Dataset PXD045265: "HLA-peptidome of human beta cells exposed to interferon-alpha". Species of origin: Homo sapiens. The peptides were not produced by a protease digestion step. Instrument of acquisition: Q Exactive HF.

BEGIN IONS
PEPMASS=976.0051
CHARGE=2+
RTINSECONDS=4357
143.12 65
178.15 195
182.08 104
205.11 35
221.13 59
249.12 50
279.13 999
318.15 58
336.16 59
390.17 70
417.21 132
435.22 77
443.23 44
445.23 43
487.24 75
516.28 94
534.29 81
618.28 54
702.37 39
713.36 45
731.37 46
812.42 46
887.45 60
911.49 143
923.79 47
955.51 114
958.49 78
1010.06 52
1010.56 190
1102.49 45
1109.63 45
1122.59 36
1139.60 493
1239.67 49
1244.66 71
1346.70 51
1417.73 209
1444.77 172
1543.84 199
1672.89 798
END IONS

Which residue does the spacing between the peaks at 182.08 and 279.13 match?
Here the gap is 97.05, a match for proline (P) with its residue mass of 97.05.

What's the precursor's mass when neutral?
1949.996 Da. Working: subtract the proton mass 1.00728 from the m/z, then multiply by 2.

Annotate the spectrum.
y1 +Y 182.08
y2 +P 279.13
y13 1417.73
b2 +TF 249.12
b3 +S 336.16
b4 +V 435.22
b5 +V 534.29
b12 1244.66
b14 +TV 1444.77
b15 +V 1543.84
b16 +E 1672.89
y3-H2O 390.17
b3-H2O 318.15
b4-H2O 417.21
b5-H2O 516.28
a2 221.13

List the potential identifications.
TFSVVPSPKVSDTVVEPY (confidence 99%)